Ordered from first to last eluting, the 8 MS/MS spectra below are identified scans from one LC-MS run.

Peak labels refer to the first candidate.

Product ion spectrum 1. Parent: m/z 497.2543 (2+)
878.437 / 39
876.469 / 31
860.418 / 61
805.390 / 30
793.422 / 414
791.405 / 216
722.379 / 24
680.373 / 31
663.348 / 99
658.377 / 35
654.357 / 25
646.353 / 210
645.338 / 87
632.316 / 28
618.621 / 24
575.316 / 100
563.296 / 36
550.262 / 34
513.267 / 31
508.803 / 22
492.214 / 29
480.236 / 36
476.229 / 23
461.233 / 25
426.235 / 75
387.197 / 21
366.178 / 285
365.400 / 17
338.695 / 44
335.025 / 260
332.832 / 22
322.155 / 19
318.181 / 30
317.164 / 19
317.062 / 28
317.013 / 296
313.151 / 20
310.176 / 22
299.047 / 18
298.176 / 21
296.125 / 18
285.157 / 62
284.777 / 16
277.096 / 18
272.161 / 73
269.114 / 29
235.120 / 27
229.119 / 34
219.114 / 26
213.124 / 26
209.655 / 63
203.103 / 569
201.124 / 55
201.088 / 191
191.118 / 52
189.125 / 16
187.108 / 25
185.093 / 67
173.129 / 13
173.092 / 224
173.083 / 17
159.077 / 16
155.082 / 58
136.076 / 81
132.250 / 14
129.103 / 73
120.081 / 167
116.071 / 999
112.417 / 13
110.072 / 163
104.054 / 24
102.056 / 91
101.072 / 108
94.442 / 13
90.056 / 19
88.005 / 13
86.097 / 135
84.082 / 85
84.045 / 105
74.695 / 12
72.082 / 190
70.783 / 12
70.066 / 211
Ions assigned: y1 at 116.07 | y2 at 203.10 | b2 at 229.12 | b3 at 366.18 | b5 at 550.26 | b6 at 663.35 | b7 at 791.41 | b8 at 878.44 | y2-18 at 185.09 | y3-18 at 313.15 | y4-18 at 426.24 | y5-18 at 513.27 | b6-18 at 645.34 | b7-18(2+) at 387.20 | a2 at 201.12 | int. HP at 235.12 | int. PSL at 298.18 | imm. P at 70.07 | imm. V at 72.08 | imm. E-18 at 84.05 | imm. L/I at 86.10 | imm. Q at 101.07 | imm. E at 102.06 | imm. H at 110.07
Matches:
- VEHPSLQSP (confidence 99%)
Molecular formula: C43H68N12O15
Theoretical neutral mass: 992.4927 Da
Error: +1.3 ppm
Order not fixed by the main ion series: V1-E2, P4-S5

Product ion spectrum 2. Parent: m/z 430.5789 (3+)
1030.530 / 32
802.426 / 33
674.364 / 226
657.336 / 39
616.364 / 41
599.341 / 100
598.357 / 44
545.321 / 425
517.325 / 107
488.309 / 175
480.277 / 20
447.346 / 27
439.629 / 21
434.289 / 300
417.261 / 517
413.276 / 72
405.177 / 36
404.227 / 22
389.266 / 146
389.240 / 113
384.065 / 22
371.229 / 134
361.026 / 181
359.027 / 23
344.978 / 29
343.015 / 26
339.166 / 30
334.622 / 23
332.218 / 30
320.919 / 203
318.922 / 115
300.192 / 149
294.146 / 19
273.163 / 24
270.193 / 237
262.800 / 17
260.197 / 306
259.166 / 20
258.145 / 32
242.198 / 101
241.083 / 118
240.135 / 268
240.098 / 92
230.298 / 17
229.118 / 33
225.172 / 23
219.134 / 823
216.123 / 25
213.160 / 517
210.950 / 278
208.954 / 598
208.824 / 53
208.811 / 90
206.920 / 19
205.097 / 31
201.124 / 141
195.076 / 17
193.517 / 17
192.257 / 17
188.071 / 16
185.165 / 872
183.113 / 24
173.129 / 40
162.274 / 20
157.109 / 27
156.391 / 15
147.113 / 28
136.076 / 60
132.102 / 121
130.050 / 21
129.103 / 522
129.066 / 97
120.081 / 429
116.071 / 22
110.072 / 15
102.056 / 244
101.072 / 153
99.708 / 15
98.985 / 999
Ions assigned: y1 at 132.10 | y2 at 260.20 | y3 at 389.24 | y4 at 488.31 | y5 at 616.36 | b2 at 270.19 | b3 at 417.26 | b4 at 545.32 | b4(2+) at 273.16 | b5 at 674.36 | b6 at 802.43 | b8 at 1030.53 | y3-18 at 371.23 | y5-18 at 598.36 | y5-17 at 599.34 | b5-17 at 657.34 | a2 at 242.20 | a3 at 389.27 | a4 at 517.33 | int. FQE at 405.18 | imm. Q at 101.07 | imm. E at 102.06 | imm. F at 120.08
Matches:
- RIFQEQVEKL (confidence 99%)
Molecular formula: C58H96N16O17
Theoretical neutral mass: 1288.7139 Da
Error: +0.7 ppm
Order not fixed by the main ion series: R1-I2

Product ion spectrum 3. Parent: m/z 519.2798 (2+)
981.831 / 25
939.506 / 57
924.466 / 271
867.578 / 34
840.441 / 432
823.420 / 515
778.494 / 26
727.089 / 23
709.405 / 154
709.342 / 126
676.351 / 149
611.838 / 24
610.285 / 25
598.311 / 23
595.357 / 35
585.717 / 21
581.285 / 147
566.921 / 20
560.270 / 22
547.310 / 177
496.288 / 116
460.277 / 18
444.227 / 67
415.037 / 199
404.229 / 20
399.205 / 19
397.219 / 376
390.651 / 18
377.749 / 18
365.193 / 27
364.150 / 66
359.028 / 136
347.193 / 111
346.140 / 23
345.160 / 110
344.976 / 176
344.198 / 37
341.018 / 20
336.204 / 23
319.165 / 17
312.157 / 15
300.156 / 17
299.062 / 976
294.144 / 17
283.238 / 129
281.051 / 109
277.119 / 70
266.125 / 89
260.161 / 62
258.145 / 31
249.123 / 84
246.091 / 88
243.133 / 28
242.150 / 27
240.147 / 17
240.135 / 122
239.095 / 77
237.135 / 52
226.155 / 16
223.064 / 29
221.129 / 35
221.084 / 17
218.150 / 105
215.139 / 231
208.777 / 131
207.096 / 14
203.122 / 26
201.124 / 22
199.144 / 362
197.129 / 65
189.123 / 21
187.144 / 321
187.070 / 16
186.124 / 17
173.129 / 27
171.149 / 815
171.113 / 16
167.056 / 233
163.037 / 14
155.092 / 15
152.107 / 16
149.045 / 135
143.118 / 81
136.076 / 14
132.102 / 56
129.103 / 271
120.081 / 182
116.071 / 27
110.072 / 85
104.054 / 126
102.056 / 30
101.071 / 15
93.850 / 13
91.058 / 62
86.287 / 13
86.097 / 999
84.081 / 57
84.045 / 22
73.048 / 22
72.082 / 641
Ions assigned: y2 at 218.15 | y3 at 347.19 | y4 at 460.28 | y5 at 547.31 | y6 at 676.35 | y7 at 823.42 | y8 at 924.47 | b2 at 215.14 | y2-17 at 201.12 | b2-18 at 197.13 | b3-18 at 344.20 | b5-18 at 560.27 | a2 at 187.14 | int. FES-18 at 346.14 | int. FES at 364.15 | imm. E-18 at 84.05 | imm. K-17 at 84.08 | imm. L/I at 86.10 | imm. E at 102.06 | imm. F at 120.08
Matches:
- ITFESIEKA (confidence 99%)
Molecular formula: C47H76N10O16
Theoretical neutral mass: 1036.5441 Da
Error: +0.9 ppm
Order not fixed by the main ion series: K8-A9
Apparently also in the isolation window: VVMNVVHQL, charge 2, m/z 519.79; its peaks: y1 at 132.10 | b2 at 199.14 | y2 at 260.16 | y3 at 397.22 | b4 at 444.23 | y4 at 496.29 | y5 at 595.36 | y6 at 709.41 | y7 at 840.44 | y8 at 939.51

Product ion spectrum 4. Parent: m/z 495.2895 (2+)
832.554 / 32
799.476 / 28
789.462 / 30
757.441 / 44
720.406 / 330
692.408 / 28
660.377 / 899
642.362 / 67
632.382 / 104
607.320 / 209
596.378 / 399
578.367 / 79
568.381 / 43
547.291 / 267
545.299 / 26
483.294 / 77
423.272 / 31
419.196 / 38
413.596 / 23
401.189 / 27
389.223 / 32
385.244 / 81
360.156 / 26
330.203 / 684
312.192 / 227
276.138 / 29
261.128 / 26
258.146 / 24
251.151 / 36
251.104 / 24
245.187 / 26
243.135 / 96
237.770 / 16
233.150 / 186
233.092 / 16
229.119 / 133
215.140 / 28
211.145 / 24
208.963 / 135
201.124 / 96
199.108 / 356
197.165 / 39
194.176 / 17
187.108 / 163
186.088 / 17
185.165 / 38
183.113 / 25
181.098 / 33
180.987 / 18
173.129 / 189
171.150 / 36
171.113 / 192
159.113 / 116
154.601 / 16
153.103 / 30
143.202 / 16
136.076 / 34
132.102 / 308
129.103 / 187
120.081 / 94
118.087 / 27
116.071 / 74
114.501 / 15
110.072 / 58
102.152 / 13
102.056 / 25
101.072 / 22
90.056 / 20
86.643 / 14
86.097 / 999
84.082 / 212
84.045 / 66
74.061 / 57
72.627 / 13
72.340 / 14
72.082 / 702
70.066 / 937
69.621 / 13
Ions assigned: y1 at 132.10 | y2 at 233.15 | y3 at 330.20 | b2 at 276.14 | b3 at 389.22 | b5 at 547.29 | b6 at 660.38 | y2-18 at 215.14 | y3-18 at 312.19 | b5-64 at 483.29 | b6-64 at 596.38 | b6-18 at 642.36 | a6 at 632.38 | int. PT-28 at 171.11 | int. IS-28 at 173.13 | int. PT-18 at 181.10 | int. IS-18 at 183.11 | int. PT at 199.11 | int. IS at 201.12 | int. IP at 211.15 | int. M(ox)I at 261.13 | int. ISAI at 385.24 | int. M(ox)ISA at 419.20 | imm. P at 70.07 | imm. T at 74.06 | imm. K-17 at 84.08 | imm. L/I at 86.10
Matches:
- KM(ox)ISAIPTL (confidence 99%)
Molecular formula: C44H80N10O13S
Theoretical neutral mass: 988.5627 Da
Error: +1.8 ppm
Order not fixed by the main ion series: K1-M2, S4-A5

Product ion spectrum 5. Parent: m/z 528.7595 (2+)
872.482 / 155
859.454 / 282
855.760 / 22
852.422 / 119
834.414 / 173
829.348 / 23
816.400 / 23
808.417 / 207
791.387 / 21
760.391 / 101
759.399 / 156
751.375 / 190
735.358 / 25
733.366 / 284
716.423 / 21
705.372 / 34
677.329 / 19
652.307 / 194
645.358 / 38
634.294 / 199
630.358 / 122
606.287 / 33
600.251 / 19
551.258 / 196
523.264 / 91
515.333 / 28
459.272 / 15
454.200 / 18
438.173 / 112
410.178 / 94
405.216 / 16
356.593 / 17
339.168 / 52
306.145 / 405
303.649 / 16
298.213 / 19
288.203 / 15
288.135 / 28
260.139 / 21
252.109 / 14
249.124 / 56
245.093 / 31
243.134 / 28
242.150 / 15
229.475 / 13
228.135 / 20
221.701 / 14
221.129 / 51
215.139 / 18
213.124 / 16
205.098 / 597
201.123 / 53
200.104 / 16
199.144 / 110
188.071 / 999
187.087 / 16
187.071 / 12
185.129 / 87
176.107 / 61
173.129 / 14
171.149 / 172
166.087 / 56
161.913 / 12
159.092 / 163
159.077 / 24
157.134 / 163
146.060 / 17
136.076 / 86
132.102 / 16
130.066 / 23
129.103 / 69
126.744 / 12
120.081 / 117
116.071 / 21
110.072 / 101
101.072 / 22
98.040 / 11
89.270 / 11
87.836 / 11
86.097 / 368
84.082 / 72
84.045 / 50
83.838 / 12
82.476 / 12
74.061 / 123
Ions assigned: y1 at 205.10 | y2 at 306.15 | y3 at 405.22 | b2 at 187.07 | b4 at 438.17 | b5 at 551.26 | b6 at 652.31 | b7 at 751.38 | b8 at 852.42 | y1-18 at 187.09 | y2-18 at 288.14 | b6-18 at 634.29 | b7-18 at 733.37 | b8-18 at 834.41 | a2 at 159.08 | a4 at 410.18 | a5 at 523.26 | int. TV-28 at 173.13 | int. TV at 201.12 | int. LT at 215.14 | int. NH at 252.11 | imm. T at 74.06 | imm. E-18 at 84.05 | imm. L/I at 86.10 | imm. H at 110.07 | imm. W at 159.09
Matches:
- GENHLTVTW (confidence 99%)
Molecular formula: C47H69N13O15
Theoretical neutral mass: 1055.5036 Da
Error: +0.8 ppm
Order not fixed by the main ion series: G1-E2, N3-H4

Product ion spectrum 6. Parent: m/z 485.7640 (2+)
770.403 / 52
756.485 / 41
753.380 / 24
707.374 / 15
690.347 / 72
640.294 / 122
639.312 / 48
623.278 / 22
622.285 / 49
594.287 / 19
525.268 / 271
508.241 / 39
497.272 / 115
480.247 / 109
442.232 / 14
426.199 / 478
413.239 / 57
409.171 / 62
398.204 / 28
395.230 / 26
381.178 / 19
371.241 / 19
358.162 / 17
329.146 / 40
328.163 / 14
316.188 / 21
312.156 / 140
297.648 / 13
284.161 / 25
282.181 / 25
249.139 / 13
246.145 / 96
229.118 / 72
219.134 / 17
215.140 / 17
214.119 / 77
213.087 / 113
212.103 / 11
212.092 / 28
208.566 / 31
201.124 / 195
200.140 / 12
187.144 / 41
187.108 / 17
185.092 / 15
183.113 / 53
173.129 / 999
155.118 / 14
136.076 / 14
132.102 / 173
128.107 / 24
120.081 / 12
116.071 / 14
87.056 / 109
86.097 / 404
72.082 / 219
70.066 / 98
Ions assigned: y1 at 132.10 | y2 at 246.15 | y7 at 770.40 | b2 at 201.12 | y2-17 at 229.12 | y4-17 at 442.23 | y7-17 at 753.38 | b2-18 at 183.11 | b7-18 at 707.37 | a2 at 173.13 | int. PD-28 at 185.09 | int. PD at 213.09 | int. VN at 214.12 | int. PDV at 312.16 | int. NVN at 328.16 | int. DVN at 329.15 | int. PDVN at 426.20 | int. PDVNV at 525.27 | int. PDVNVN at 639.31 | imm. P at 70.07 | imm. V at 72.08 | imm. L/I at 86.10 | imm. N at 87.06
Matches:
- SIPDVNVNL (confidence 90%)
Molecular formula: C42H71N11O15
Theoretical neutral mass: 969.5131 Da
Error: +0.3 ppm
Order not fixed by the main ion series: S1-I2, P3-V7

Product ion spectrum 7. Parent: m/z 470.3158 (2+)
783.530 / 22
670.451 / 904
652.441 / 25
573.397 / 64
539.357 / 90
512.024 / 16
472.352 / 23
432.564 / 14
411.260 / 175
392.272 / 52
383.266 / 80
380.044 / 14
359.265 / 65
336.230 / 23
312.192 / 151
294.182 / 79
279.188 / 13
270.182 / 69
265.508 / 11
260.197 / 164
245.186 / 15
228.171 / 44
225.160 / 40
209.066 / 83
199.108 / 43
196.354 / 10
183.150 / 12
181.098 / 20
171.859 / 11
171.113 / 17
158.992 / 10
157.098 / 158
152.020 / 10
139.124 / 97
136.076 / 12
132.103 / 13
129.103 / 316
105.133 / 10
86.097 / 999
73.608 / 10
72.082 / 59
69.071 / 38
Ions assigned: y1 at 132.10 | y2 at 260.20 | y3 at 359.27 | y4 at 472.35 | y5 at 573.40 | y6 at 670.45 | y7 at 783.53 | y7(2+) at 392.27 | b2 at 157.10 | b3 at 270.18 | y6-18 at 652.44 | y7-18(2+) at 383.27 | a2 at 129.10 | int. PT-28 at 171.11 | int. PT-18 at 181.10 | int. PT at 199.11 | int. VK at 228.17 | int. IPT-18 at 294.18 | int. IPT at 312.19 | int. VIPT at 411.26 | int. PTLVK at 539.36 | imm. V at 72.08 | imm. L/I at 86.10
Matches:
- GVIPTLVKL (confidence 99%)
Molecular formula: C45H82N10O11
Theoretical neutral mass: 938.6165 Da
Error: +0.6 ppm
Order not fixed by the main ion series: G1-V2

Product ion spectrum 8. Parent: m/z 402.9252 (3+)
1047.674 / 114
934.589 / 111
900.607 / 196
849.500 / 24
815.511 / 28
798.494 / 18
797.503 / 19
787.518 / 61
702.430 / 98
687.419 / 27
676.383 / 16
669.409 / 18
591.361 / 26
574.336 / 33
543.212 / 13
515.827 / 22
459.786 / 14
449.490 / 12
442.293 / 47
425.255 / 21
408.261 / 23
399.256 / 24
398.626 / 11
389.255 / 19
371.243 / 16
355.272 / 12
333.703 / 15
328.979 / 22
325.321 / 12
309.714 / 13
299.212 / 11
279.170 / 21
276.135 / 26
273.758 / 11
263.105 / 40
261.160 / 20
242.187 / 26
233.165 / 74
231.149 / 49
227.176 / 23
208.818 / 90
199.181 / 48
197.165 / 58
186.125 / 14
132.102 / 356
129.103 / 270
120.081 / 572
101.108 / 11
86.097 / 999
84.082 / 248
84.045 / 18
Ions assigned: y1 at 132.10 | y2 at 279.17 | b2 at 242.19 | b3 at 389.26 | b5 at 574.34 | b6 at 702.43 | b7 at 815.51 | b7(2+) at 408.26 | y2-18 at 261.16 | b3-18 at 371.24 | b3-18(2+) at 186.13 | b7-18 at 797.50 | b7-17 at 798.49 | b7-18(2+) at 399.26 | a1 at 101.11 | a7 at 787.52 | int. IL-28 at 199.18 | int. IL at 227.18 | int. FQ at 276.14 | int. KIL at 355.27 | imm. Q-17 at 84.05 | imm. K-17 at 84.08 | imm. L/I at 86.10 | imm. F at 120.08
Matches:
- KLFQGKILFI (confidence 99%)
Molecular formula: C61H99N13O12
Theoretical neutral mass: 1205.7536 Da
Error: +0.1 ppm
Order not fixed by the main ion series: K1-L2, Q4-G5

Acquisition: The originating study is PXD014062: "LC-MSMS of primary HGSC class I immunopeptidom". The sample is from Homo sapiens. Sample details: material: ovarian tumor tissue; clinical group: high-grade serous ovarian carcinoma; extract: MHC class I immunoprecipitated peptides (W6/32). The analysis was done without digesting the sample with a protease. Mass spectrometer used: Q Exactive HF.